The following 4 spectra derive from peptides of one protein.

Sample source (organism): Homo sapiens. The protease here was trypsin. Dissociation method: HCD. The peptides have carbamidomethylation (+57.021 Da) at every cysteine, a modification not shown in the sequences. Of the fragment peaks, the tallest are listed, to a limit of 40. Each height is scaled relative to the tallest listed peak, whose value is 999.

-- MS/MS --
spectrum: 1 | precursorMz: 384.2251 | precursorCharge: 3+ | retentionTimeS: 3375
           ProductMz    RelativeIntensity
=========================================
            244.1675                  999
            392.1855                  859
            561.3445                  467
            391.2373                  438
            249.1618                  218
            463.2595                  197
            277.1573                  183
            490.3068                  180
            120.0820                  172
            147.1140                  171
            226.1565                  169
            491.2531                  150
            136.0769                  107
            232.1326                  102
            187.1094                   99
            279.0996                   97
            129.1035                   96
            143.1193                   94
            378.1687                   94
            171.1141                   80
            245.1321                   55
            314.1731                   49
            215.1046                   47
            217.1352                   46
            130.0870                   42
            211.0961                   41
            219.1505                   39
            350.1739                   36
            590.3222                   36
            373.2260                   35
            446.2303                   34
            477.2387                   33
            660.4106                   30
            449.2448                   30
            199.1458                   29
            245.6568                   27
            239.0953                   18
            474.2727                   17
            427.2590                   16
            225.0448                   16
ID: LYDVVAVFPK (confidence 99%)
Annotation: 244.1675: y2, 392.1855: b3, 561.3445: y5, 391.2373: y3, 249.1618: a2, 463.2595: a4, 277.1573: b2, 490.3068: y4, 120.0820: imm F, 147.1140: y1, 226.1565: y2-H2O, 491.2531: b4, 136.0769: imm Y, 187.1094: internal DV-CO, 279.0996: internal YD, 129.1035: y1-H2O, 143.1193: internal VA-CO, 378.1687: internal YDV, 171.1141: internal VA, 245.1321: internal FP, 314.1731: internal DVV, 215.1046: internal DV, 217.1352: internal FP-CO, 130.0870: y1-NH3, 590.3222: b5, 373.2260: y3-H2O, 477.2387: internal YDVV, 660.4106: y6, 199.1458: internal VV, 245.6568: y4²⁺

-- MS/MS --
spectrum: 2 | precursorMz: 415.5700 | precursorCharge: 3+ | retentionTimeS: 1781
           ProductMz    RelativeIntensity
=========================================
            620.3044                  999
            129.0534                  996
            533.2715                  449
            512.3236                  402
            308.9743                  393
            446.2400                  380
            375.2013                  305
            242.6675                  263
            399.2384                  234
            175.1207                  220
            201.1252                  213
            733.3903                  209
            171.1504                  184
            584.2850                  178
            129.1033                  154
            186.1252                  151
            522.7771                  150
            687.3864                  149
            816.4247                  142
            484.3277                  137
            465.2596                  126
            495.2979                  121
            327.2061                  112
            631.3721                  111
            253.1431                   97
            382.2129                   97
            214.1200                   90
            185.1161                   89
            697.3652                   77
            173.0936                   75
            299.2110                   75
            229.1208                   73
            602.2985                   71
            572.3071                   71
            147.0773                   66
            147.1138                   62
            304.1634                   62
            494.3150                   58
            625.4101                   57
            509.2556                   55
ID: GKNVIISSAAER (confidence 90%)
Annotation: 620.3044: y6, 533.2715: y5, 512.3236: b5, 446.2400: y4, 375.2013: y3, 399.2384: b4, 175.1207: y1, 201.1252: internal IS, 733.3903: y7, 186.1252: b2, 484.3277: a5, 495.2979: b5-NH3, 327.2061: internal NVI, 382.2129: b4-NH3, 214.1200: internal NV, 602.2985: y6-H2O, 304.1634: y2, 494.3150: b5-H2O, 625.4101: b6

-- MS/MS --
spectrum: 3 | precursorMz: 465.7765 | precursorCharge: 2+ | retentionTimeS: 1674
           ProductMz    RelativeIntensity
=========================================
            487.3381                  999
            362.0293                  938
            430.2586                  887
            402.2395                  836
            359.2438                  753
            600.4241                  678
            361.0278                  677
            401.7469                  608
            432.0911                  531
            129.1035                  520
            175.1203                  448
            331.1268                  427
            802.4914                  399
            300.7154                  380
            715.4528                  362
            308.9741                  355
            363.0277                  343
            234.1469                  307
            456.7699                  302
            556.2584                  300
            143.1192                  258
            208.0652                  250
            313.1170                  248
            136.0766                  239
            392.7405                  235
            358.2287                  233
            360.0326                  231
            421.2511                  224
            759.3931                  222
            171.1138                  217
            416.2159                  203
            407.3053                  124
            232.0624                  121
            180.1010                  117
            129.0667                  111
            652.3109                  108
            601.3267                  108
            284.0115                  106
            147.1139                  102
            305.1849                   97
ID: AGSDLKALR (confidence 99%)
Annotation: 487.3381: y4, 430.2586: y8²⁺, 359.2438: y3, 600.4241: y5, 401.7469: y7²⁺, 175.1203: y1, 331.1268: b4, 802.4914: y7, 300.7154: y5²⁺, 715.4528: y6, 456.7699: precursor-H2O²⁺, 313.1170: b4-H2O, 392.7405: y7-H2O²⁺, 358.2287: y6²⁺, 421.2511: y8-H2O²⁺, 129.0667: b2

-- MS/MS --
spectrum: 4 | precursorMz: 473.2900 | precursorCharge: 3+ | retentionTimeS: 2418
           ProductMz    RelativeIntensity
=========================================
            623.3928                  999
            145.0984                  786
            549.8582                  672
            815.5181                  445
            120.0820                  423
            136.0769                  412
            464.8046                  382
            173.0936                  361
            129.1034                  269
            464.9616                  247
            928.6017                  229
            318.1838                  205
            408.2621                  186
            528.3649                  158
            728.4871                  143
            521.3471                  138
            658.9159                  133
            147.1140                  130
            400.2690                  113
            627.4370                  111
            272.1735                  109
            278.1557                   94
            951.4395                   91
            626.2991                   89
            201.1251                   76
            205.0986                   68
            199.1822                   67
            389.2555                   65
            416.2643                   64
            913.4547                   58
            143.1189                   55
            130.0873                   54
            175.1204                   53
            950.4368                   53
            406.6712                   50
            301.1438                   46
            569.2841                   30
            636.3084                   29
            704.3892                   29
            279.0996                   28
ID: TAFGIISTVKKPR (confidence 90%)
Annotation: 623.3928: y11²⁺, 145.0984: a2, 549.8582: y10²⁺, 815.5181: y7, 120.0820: imm F, 464.8046: y8²⁺, 173.0936: b2, 928.6017: y8, 318.1838: internal FGI, 408.2621: y7²⁺, 528.3649: y4, 728.4871: y6, 521.3471: y9²⁺, 658.9159: y12²⁺, 400.2690: y3, 627.4370: y5, 272.1735: y2, 201.1251: internal IS, 205.0986: internal FG, 175.1204: y1

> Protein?
Ribonuclease P protein subunit p30 (RPP30, P78346).

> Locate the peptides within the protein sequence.
AGSDLKALR (11-19), LYDVVAVFPK (99-108), GKNVIISSAAER (182-193), TAFGIISTVKKPR (237-249).

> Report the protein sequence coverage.
Covered: 44 of 268 residues = 16%.